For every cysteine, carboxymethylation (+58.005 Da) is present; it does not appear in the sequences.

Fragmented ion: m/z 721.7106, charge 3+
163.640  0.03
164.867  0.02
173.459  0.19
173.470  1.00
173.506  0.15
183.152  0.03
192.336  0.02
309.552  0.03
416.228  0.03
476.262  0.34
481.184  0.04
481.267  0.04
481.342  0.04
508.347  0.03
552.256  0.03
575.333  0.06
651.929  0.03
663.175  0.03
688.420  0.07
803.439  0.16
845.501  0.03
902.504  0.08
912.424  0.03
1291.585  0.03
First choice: LAPILCDGTATFVDLVPGFR
Estimated probability: 90%
Other candidates: none in contention
Modified residues: only the fixed ones
Error: +0.8 ppm
Intensity explained: 29%
Cleavages seen: 6 of 19
Precursor neutral mass: 2162.110 Da
Interpreted peaks:
163.640  0.03 unassigned
164.867  0.02 unassigned
173.459  0.19 unassigned
173.470  1.00 unassigned
173.506  0.15 unassigned
183.152  0.03 unassigned
192.336  0.02 unassigned
309.552  0.03 unassigned
416.228  0.03 unassigned
476.262  0.34 y4
481.184  0.04 unassigned
481.267  0.04 unassigned
481.342  0.04 unassigned
508.347  0.03 b5
552.256  0.03 unassigned
575.333  0.06 y5
651.929  0.03 unassigned
663.175  0.03 unassigned
688.420  0.07 y6
803.439  0.16 y7
845.501  0.03 unassigned
902.504  0.08 y8
912.424  0.03 unassigned
1291.585  0.03 unassigned

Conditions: Sample: Sus scrofa. Vocal fold dECM made by NaCl lysis, nuclease and isopropanol washes, then cryomilling. Lysates run as a single stacking gel band, reduced with DTT, alkylated with iodoacetic acid, trypsin digested. Nano-LC C18 3 h gradient, Orbitrap Fusion, HCD top speed. For digestion, trypsin was used. MS/MS acquired on Orbitrap Fusion.